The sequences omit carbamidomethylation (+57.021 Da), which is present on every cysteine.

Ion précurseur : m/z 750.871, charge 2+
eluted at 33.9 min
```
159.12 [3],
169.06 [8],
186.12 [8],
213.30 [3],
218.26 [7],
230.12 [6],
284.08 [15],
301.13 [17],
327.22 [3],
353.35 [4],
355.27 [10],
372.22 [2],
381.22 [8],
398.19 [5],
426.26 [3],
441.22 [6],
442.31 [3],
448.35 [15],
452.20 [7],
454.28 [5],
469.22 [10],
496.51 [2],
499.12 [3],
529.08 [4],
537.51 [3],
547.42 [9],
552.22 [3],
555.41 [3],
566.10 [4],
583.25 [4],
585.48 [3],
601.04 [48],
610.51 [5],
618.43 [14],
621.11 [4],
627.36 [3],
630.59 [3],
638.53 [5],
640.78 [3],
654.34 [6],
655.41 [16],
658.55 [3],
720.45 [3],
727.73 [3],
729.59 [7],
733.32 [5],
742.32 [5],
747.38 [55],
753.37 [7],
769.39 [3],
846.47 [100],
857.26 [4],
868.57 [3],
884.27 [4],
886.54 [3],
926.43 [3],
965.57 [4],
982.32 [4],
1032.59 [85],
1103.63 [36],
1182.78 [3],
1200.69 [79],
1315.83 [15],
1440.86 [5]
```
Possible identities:
1) ANDPAWVEAVTEAK [very high]
Mods: none
Molecular formula: C66H101N17O23
Calculated monoisotopic mass: 1499.7256 Da
Share of listed intensity explained: 78%
Backbone bonds with an ion: 10 of 13
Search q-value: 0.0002
Measured neutral mass: 1499.727 Da
Residues whose order the peaks leave open: A1-N2, T11-E12, A13-K14
Marked peaks: y2 at 218.26, y4 at 448.35, y5 at 547.42, y6 at 618.43, y7 at 747.38, y8 at 846.47, y9 at 1032.59, y10 at 1103.63, y11 at 1200.69, y11^2+ at 601.04, y12 at 1315.83, y12^2+ at 658.55, b2 at 186.12, b3 at 301.13, b4 at 398.19, b5 at 469.22, b6 at 655.41, y11-H2O at 1182.78, b2-NH3 at 169.06, b3-NH3 at 284.08, b4-NH3 at 381.22, b5-NH3 at 452.20, a5 at 441.22, a6 at 627.36, Imm-W at 159.12

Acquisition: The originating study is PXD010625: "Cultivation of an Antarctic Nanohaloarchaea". Recorded for this sample: run type: fraction series; organism: Candidatus Nanohaloarchaeum antarcticus with Halorubrum lacusprofundi (enrichment co-culture); material: cells (whole cell protein extract); extract: SDS-PAGE gel slice, in-gel trypsin digest; fraction: gel slice 52-95 kDa. For digestion, trypsin was used. Measured on Orbitrap Fusion Lumos. Fragments were measured at unit resolution, so match them within 0.5 m/z.